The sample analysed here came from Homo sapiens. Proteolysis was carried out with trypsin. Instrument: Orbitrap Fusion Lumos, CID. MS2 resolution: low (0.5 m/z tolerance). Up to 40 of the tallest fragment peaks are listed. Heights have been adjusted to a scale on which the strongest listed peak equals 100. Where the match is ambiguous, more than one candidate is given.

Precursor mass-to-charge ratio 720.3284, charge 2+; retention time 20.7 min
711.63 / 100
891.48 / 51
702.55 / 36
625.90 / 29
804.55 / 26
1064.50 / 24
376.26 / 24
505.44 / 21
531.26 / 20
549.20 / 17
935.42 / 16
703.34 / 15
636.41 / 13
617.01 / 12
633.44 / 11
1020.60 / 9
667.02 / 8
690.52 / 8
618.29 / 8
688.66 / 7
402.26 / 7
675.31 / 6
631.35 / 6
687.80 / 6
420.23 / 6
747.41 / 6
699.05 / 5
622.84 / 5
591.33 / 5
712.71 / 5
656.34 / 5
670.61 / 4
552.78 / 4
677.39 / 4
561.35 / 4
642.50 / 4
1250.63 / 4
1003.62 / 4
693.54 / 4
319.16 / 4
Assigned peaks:
y1: 376.26
y2: 505.44
y3: 633.44
y4: 747.41
y5: 804.55
y6: 891.48
y7: 1020.60
y8²⁺: 561.35
y9: 1250.63
y9²⁺: 625.90
b2: 319.16
b3: 420.23
b4: 549.20
b5: 636.41
b8: 935.42
b9: 1064.50
y7-NH3: 1003.62
y9-H2O²⁺: 617.01
b3-H2O: 402.26
b4-H2O: 531.26
b5-H2O: 618.29
b6-H2O: 675.31
parent-H2O²⁺: 711.63
Matches:
- (+42.01)-M(+15.99)ETESGNQEK(+229.16), probability 0.99
Theoretical neutral mass: 1438.6449 Da
Mass error: -1.8 ppm
Bond coverage: 9 of 9
Source protein: La-related protein 7 (LARP7, Q4G0J3)
Order not fixed by the main ion series: none